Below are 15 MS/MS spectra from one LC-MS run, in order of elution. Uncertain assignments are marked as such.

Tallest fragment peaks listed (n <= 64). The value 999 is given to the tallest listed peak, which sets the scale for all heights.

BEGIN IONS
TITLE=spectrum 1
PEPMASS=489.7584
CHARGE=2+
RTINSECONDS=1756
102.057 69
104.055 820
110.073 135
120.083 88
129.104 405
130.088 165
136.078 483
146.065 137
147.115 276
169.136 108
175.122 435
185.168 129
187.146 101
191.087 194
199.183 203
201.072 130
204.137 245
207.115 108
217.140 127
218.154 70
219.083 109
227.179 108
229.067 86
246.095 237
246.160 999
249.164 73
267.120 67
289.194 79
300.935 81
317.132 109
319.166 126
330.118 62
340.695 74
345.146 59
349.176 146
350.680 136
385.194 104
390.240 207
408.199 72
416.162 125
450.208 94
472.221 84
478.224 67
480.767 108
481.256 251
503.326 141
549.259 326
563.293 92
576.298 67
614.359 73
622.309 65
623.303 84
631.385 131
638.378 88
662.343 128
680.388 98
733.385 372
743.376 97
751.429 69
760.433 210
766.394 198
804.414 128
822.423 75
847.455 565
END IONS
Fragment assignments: [(102.057, "imm(E)"), (104.055, "imm(M)"), (129.104, "y1-H2O"), (130.088, "y1-NH3"), (147.115, "y1"), (191.087, "a2"), (201.072, "b2-H2O"), (218.154, "y2"), (219.083, "b2"), (289.194, "y3"), (330.118, "b3-H2O"), (345.146, "int. SEQ"), (390.240, "y4"), (503.326, "y5"), (614.359, "y6-NH3"), (631.385, "y6"), (760.433, "y7")]
Call: MSEQITAAK (almost certain, 99%)
Probable second peptide in the scan: MNALAESDK (2+), giving b2 246.095, b3 317.132, y3 349.176, y4 478.224, y5 549.259, y6 662.343, y7 733.385

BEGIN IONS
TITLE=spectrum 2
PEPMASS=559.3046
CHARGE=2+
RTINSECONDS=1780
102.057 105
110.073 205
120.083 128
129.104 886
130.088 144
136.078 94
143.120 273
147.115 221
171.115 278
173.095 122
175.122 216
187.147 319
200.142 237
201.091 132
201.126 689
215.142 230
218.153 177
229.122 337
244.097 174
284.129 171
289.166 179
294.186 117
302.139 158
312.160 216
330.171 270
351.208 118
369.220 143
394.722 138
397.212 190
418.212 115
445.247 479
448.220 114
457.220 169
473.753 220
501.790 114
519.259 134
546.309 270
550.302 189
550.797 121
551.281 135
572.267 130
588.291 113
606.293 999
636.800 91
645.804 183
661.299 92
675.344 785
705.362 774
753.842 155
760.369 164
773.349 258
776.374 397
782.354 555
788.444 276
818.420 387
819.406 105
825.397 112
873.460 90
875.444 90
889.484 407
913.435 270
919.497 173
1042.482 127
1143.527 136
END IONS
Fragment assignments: [(102.057, "imm(E)"), (175.122, "y1"), (201.126, "a2"), (229.122, "b2"), (289.166, "y2"), (312.160, "b3-H2O"), (330.171, "b3"), (394.722, "y6^2"), (418.212, "y3"), (445.247, "y7^2"), (501.790, "y8^2"), (546.309, "y4"), (550.302, "prec-H2O^2"), (788.444, "y6"), (889.484, "y7")]
Call: DLTIEKENR (almost certain, 99%)

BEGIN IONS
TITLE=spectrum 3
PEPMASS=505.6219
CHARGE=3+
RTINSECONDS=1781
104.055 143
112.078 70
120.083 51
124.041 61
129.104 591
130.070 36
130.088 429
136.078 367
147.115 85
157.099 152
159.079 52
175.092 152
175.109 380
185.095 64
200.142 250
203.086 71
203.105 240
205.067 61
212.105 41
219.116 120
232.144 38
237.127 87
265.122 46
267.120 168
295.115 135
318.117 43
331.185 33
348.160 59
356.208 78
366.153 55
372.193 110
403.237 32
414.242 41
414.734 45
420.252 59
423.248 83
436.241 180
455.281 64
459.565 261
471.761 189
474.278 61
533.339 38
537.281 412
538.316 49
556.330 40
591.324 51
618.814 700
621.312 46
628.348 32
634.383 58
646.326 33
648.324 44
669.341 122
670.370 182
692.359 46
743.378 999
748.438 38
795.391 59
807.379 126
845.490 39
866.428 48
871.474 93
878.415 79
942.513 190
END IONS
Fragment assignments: [(129.104, "y1-H2O"), (130.088, "y1-NH3"), (147.115, "y1"), (356.208, "b3"), (414.242, "y8-H2O^2"), (414.734, "y8-NH3^2"), (420.252, "y4"), (423.248, "y8^2"), (455.281, "b4"), (471.761, "y9-NH3^2"), (533.339, "y5"), (538.316, "b5-H2O"), (556.330, "b5"), (634.383, "y6"), (670.370, "b6"), (748.438, "y7"), (845.490, "y8"), (942.513, "y9-NH3")]
Call: RQAVTNPNTISSVK (highly likely, 90%)
Probable second peptide in the scan: MADAM(+15.99)IEGR (2+), giving b2 203.086, y2 232.144, b3 318.117, y4 474.278, y5 621.312, y7 807.379, y8 878.415

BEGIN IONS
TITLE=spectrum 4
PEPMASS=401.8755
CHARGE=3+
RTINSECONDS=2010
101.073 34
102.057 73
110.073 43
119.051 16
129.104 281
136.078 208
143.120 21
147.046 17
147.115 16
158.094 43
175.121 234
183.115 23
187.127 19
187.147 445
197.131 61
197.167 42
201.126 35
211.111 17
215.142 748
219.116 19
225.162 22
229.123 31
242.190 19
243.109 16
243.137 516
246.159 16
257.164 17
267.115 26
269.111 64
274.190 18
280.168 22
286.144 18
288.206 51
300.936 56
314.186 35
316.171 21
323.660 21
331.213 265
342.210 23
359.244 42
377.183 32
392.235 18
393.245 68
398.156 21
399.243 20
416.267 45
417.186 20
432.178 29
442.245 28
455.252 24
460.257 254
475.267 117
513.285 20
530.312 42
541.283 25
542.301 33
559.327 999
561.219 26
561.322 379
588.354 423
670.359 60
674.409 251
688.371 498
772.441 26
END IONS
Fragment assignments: [(101.073, "imm(Q)"), (102.057, "imm(E)"), (110.073, "imm(H)"), (136.078, "imm(Y)"), (158.094, "y1-NH3"), (175.121, "y1"), (288.206, "y2"), (399.243, "y3-NH3"), (416.267, "y3"), (432.178, "b3"), (455.252, "y7^2"), (513.285, "y4-NH3"), (530.312, "y4"), (561.219, "b4"), (772.441, "y6")]
Call: YMHEINQLR (highly likely, 90%)

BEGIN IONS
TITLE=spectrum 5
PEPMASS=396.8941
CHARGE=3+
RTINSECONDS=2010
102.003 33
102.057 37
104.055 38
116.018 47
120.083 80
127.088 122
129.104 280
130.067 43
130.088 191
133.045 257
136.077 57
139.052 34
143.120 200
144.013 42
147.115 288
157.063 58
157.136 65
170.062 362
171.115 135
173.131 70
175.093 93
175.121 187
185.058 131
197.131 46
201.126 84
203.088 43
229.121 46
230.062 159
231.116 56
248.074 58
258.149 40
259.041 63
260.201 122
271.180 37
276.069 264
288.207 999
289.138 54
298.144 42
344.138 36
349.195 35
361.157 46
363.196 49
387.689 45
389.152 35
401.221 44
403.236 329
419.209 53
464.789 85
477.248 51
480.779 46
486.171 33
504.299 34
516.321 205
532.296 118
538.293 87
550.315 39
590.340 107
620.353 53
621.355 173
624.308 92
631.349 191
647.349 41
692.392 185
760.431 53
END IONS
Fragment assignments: [(102.057, "imm(E)"), (129.104, "y1-H2O"), (130.088, "y1-NH3"), (147.115, "y1"), (201.126, "a2"), (229.121, "b2"), (258.149, "y2-NH3"), (298.144, "b3-H2O"), (480.779, "y8^2"), (538.293, "y9^2"), (647.349, "y5"), (760.431, "y6")]
Call: IDSLLKDEQK (highly likely, 90%)

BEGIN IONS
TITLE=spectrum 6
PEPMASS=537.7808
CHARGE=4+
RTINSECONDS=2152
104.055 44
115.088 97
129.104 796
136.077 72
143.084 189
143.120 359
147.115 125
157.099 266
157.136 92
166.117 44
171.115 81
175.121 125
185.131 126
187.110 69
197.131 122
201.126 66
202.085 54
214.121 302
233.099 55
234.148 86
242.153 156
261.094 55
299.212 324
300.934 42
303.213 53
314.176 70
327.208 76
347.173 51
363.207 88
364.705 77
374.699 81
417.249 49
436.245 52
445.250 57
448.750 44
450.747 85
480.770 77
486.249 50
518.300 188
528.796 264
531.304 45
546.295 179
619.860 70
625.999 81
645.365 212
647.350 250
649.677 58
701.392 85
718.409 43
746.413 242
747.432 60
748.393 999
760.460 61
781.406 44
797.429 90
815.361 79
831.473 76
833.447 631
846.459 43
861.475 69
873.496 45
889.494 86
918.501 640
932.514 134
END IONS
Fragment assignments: [(136.077, "imm(Y)"), (175.121, "y1"), (347.173, "y3"), (486.249, "b5"), (619.860, "y11^2"), (701.392, "y12^2"), (781.406, "y13^2")]
Call: RSNAGTC(+57.02)YNQRPIVALGDR (highly likely, 90%)

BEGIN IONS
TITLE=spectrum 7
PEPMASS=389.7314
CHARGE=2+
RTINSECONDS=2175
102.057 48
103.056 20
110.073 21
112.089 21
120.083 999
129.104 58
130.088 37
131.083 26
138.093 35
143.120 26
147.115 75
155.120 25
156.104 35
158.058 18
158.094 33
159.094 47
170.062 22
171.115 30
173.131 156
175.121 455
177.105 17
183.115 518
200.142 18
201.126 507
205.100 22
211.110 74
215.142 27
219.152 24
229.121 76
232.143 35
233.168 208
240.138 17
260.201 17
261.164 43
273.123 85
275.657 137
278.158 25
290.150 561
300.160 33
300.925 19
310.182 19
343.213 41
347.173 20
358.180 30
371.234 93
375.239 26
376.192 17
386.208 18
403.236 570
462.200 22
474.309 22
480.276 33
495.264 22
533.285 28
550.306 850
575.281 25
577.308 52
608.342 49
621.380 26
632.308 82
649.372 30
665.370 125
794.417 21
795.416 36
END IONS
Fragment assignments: [(129.104, "y1-H2O"), (130.088, "y1-NH3"), (143.120, "a2"), (147.115, "y1"), (171.115, "b2"), (310.182, "y2"), (495.264, "y4"), (608.342, "y5"), (665.370, "y6")]
Call: IGLANYK (highly likely, 90%)

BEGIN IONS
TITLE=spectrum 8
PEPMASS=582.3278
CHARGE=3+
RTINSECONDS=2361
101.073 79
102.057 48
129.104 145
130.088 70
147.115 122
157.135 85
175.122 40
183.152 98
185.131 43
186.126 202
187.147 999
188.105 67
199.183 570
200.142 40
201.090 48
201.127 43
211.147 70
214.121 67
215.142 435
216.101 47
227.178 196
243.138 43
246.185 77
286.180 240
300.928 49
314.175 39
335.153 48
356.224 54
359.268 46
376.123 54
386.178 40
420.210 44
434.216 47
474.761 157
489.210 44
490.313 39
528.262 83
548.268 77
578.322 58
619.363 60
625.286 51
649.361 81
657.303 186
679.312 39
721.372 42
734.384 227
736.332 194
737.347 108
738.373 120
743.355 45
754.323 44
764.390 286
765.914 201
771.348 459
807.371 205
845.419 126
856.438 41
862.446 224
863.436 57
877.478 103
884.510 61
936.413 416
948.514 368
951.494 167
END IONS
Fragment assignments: [(102.057, "imm(E)"), (130.088, "y1-NH3"), (147.115, "y1"), (187.147, "a2"), (215.142, "b2"), (286.180, "b3"), (721.372, "y13-H2O^2"), (765.914, "y14^2")]
Call: TLAELEGKVDADEVKK (about even, 60%)

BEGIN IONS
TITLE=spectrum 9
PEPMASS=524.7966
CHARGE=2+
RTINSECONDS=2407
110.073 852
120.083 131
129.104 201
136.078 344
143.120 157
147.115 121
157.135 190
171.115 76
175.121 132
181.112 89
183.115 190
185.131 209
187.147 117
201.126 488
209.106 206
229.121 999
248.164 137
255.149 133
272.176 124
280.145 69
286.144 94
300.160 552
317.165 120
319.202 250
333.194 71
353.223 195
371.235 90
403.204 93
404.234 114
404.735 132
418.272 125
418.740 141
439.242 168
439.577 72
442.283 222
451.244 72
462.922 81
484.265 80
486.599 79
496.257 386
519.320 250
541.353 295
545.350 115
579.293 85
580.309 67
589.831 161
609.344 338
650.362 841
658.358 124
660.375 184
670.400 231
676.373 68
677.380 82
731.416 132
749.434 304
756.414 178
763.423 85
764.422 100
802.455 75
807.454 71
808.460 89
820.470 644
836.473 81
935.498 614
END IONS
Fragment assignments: [(129.104, "y1-H2O"), (143.120, "int. AV-CO"), (147.115, "y1"), (171.115, "int. AV"), (201.126, "a2"), (229.121, "b2"), (248.164, "y2"), (286.144, "int. DAV"), (300.160, "b3"), (319.202, "y3"), (403.204, "int. AVMT"), (418.272, "y4"), (519.320, "y5"), (650.362, "y6"), (731.416, "y7-H2O"), (749.434, "y7"), (802.455, "y8-H2O"), (820.470, "y8"), (935.498, "y9")]
Call: IDAVMTVATK (almost certain, 99%)
Probable second peptide in the scan: LAAHADLAHEVGIPR (3+), giving y1 175.121, b2 185.131, y2 272.176, y4 442.283, y5 541.353, b6 579.293, y6 670.400, b8 763.423, y7 807.454

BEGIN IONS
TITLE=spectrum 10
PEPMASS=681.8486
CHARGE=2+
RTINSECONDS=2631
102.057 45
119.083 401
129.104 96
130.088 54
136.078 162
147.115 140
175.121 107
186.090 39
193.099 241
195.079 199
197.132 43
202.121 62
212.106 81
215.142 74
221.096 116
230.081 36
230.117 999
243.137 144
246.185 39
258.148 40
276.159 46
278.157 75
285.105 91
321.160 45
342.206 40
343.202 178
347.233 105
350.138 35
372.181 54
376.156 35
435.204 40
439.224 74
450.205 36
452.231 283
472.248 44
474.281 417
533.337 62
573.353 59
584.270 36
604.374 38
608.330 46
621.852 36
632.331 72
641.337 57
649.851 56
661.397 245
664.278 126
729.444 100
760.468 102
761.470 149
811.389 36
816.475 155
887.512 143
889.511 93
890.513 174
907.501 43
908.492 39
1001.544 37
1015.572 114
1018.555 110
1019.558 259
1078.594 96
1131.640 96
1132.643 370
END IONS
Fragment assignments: [(102.057, "imm(E)"), (129.104, "y1-H2O"), (130.088, "y1-NH3"), (136.078, "imm(Y)"), (147.115, "y1"), (258.148, "y2-H2O"), (276.159, "y2"), (285.105, "b2"), (439.224, "y3"), (608.330, "y10^2"), (649.851, "prec-CH4SO^2"), (811.389, "b7"), (908.492, "y7"), (1078.594, "y9")]
Call: M(+15.99)HGLENLLYEK (highly likely, 90%)

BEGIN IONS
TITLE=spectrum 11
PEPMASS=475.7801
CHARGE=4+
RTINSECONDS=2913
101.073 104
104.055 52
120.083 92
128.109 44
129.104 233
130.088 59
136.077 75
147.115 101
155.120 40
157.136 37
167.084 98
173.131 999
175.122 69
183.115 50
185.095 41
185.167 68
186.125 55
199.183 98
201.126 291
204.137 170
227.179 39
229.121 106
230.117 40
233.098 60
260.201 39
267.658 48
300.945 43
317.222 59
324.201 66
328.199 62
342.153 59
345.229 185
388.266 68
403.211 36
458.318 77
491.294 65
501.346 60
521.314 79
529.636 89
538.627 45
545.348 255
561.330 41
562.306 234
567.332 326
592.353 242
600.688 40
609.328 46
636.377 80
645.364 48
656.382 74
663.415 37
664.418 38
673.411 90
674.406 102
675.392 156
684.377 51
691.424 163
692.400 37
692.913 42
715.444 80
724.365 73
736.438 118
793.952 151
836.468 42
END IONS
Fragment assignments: [(129.104, "y1-H2O"), (130.088, "y1-NH3"), (147.115, "y1"), (173.131, "a2"), (183.115, "b2-H2O"), (186.125, "y2-H2O"), (201.126, "b2"), (204.137, "y2"), (229.121, "int. LD"), (317.222, "y3"), (491.294, "y14^3"), (501.346, "y5"), (529.636, "y15^3"), (567.332, "y16^3"), (636.377, "y12^2"), (715.444, "y7"), (736.438, "y14^2"), (793.952, "y15^2")]
Call: TVLDSLKENGKDVIAIGK (almost certain, 99%)

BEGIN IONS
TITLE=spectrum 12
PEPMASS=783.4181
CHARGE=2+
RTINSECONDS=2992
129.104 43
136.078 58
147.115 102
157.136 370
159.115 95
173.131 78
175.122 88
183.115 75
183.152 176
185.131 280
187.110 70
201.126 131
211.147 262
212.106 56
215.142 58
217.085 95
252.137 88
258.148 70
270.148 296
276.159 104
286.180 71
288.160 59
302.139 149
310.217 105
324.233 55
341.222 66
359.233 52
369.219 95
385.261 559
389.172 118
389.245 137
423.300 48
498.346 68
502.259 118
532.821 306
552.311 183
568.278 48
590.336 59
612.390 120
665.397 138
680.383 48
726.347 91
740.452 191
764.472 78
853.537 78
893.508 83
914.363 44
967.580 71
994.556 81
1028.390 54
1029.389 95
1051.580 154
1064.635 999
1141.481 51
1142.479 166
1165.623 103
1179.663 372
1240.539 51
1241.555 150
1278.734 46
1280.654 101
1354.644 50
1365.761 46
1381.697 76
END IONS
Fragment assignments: [(129.104, "y1-H2O"), (136.078, "imm(Y)"), (147.115, "y1"), (157.136, "a2"), (185.131, "b2"), (258.148, "y2-H2O"), (276.159, "y2"), (286.180, "b3"), (389.245, "y3"), (552.311, "y4"), (665.397, "y5"), (764.472, "y6"), (893.508, "y7"), (994.556, "y8"), (1051.580, "y9"), (1165.623, "y10"), (1280.654, "y11"), (1381.697, "y12")]
Call: ALTDNGTEVLYLEK (almost certain, 99%)
Probable second peptide in the scan: LSSVDPNLQNIPIR (2+), giving y1 175.122, b2 201.126, b3 288.160, y3 385.261, y4 498.346, b5 502.259, y5 612.390, y6 740.452, y7 853.537, y8 967.580, y9 1064.635, y10 1179.663, y11 1278.734, y12 1365.761

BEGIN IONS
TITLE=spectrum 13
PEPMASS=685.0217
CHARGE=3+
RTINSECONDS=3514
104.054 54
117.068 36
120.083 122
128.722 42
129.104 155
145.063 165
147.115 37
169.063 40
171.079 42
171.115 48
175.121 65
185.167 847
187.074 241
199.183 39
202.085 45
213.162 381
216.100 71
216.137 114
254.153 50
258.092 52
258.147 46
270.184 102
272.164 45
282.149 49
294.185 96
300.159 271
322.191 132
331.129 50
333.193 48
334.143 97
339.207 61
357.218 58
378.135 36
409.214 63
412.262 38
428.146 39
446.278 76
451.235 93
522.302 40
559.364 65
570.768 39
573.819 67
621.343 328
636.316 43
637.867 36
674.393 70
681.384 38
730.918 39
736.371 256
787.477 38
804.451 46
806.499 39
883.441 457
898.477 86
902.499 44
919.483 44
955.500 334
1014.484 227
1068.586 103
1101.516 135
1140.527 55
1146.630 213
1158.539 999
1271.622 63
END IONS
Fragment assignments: [(117.068, "a2"), (120.083, "imm(F)"), (145.063, "b2"), (175.121, "y1"), (216.100, "b3"), (331.129, "b4"), (333.193, "y3"), (428.146, "b5-H2O"), (446.278, "y4"), (559.364, "y5"), (573.819, "y10^2"), (637.867, "y11^2"), (674.393, "y6"), (681.384, "y12^2"), (730.918, "y13^2"), (787.477, "y7"), (804.451, "y14^2"), (902.499, "y8"), (919.483, "y16^2"), (1146.630, "y10")]
Call: SGADDFVSKPFDLDILSAR (almost certain, 99%)
Probable second peptide in the scan: VLGSMFDGIEFR (2+), giving b2 213.162, b3 270.184, y2 322.191, b4 357.218, y3 451.235, y5 621.343, y6 736.371, y7 883.441, y8 1014.484, y9 1101.516, y10 1158.539, y11 1271.622

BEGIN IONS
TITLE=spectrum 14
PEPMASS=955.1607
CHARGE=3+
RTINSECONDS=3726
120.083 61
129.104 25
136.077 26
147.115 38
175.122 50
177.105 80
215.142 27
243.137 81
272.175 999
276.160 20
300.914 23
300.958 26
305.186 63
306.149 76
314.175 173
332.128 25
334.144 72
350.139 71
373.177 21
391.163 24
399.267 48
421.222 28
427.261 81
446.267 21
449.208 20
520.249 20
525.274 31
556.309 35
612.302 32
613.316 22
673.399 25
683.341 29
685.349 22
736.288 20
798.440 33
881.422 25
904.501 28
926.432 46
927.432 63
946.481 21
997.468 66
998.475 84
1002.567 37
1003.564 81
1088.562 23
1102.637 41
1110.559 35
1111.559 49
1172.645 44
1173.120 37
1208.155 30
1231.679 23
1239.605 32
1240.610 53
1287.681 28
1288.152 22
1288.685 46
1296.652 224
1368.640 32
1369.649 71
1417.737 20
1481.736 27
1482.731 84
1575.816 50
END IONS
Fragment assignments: [(120.083, "imm(F)"), (175.122, "y1"), (272.175, "y2"), (332.128, "b3-H2O"), (350.139, "b3"), (373.177, "int. SDVA"), (449.208, "b4"), (520.249, "b5"), (881.422, "b16^2"), (904.501, "y7"), (1003.564, "y8"), (1102.637, "y9"), (1231.679, "y10"), (1288.152, "b23-NH3^2"), (1296.652, "b23^2")]
Call: FSDVAGAEEEKQELVEVVEFLKDPR (highly likely, 90%)
Probable second peptide in the scan: LEAILEELANEASGYSAK (2+), giving y1 147.115, b2 243.137, y3 305.186, b3 314.175, b4 427.261, y5 525.274, y6 612.302, y7 683.341, y9 926.432, y10 997.468, y11 1110.559, y12 1239.605, y13 1368.640, y14 1481.736

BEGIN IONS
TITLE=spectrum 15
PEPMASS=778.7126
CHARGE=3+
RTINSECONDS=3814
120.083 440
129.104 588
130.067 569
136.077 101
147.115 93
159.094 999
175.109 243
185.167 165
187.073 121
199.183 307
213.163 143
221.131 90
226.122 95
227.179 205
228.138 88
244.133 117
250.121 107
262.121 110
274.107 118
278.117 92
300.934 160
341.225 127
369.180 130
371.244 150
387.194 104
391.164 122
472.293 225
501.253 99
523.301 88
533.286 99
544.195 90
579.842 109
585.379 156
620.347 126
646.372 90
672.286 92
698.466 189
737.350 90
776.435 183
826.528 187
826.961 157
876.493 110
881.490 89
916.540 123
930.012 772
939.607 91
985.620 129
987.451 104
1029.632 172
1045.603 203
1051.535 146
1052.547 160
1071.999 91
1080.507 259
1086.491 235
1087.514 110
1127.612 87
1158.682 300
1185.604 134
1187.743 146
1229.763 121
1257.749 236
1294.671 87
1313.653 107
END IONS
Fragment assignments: [(159.094, "imm(W)"), (175.109, "y2"), (187.073, "b2"), (274.107, "b3"), (369.180, "b4-H2O"), (387.194, "b4"), (501.253, "int. WADK"), (737.350, "b13^2"), (987.451, "b17^2"), (1071.999, "b18-NH3^2"), (1080.507, "b18^2"), (1185.604, "b11"), (1313.653, "b12")]
Call: GESLKPVMDEVQC(+57.02)WADKWVG (highly likely, 90%)

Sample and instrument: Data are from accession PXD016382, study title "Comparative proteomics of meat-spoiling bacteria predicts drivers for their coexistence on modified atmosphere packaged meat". For digestion, trypsin was used. Which instrument and fragmentation? Q Exactive HF-X and HCD.